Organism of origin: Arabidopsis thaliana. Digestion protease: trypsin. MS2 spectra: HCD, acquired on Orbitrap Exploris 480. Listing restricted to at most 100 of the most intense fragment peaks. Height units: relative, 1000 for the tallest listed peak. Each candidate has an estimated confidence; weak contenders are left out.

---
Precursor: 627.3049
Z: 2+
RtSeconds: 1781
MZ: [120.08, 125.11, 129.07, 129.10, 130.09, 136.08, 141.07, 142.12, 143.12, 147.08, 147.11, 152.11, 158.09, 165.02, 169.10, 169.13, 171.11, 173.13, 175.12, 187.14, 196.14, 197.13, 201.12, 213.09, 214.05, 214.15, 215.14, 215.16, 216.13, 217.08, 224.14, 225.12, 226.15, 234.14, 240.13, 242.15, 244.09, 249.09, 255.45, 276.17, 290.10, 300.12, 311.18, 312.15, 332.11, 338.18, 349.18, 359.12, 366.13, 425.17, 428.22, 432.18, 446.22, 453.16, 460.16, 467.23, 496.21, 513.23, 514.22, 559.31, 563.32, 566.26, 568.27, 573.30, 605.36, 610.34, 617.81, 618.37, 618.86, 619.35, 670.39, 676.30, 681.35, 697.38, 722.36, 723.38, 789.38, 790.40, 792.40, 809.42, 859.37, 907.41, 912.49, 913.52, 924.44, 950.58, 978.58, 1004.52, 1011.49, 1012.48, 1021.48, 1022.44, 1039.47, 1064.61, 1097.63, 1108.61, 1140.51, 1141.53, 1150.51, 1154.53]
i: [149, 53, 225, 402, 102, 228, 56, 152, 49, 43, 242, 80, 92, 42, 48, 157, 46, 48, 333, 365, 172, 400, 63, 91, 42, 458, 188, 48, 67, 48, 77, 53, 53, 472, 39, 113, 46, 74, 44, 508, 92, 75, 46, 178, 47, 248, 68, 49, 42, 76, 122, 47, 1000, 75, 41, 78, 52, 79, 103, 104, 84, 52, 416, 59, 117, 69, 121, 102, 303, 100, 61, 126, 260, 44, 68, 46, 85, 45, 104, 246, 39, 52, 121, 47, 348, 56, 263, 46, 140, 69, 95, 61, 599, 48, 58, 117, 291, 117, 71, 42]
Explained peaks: 136.08 is imm. Y, 158.09 is y1-17, 175.12 is y1, 187.14 is a2, 197.13 is b2-18, 215.14 is b2, 312.15 is b3-18, 332.11 is int(TDD), 338.18 is y2, 359.12 is int(DDQ), 460.16 is int(TDDQ), 467.23 is y3, 568.27 is y4, 681.35 is y5, 792.40 is y6-17, 809.42 is y6, 907.41 is y7-17, 924.44 is y7, 1021.48 is y8-18, 1022.44 is y8-17, 1039.47 is y8, 1140.51 is y9
Sequence: LTDDQITEYR
Estimated probability: 99%
Matched intensity: 34%
Bonds covered: 9 of 9
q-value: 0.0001